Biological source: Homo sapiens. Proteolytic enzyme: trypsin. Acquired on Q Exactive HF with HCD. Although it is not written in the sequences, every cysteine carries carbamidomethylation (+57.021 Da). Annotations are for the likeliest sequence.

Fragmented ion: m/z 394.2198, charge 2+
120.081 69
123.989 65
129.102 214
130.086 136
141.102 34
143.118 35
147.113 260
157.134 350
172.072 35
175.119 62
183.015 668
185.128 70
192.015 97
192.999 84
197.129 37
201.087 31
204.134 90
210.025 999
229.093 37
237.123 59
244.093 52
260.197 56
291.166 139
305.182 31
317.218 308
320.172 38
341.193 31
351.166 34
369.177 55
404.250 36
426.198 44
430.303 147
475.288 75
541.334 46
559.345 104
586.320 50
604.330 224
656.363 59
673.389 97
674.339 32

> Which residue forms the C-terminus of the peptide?
Lysine (K).

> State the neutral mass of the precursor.
786.425 Da, the result of (m/z minus 1.00728) times 2.

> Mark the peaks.
129.102 [y1-H2O], 130.086 [y1-NH3], 147.113 [y1], 229.093 [b3], 260.197 [y2], 317.218 [y3], 430.303 [y4], 541.334 [y5-H2O], 559.345 [y5], 656.363 [y6-NH3], 673.389 [y6]

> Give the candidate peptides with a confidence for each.
GGNELGLK
Confidence: 99%
Close rivals: none

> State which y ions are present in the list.
y1, y2, y3, y4, y5 and y6.

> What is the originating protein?
Leucine carboxyl methyltransferase 1 (LCMT1, Q9UIC8), residues 323 to 330.

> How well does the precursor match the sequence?
Error in ppm: +1.9 (calculated m/z 394.2191).

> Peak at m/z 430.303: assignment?
That peak, m/z 430.303, is y4: the last 4 residues (LGLK), charge 1+.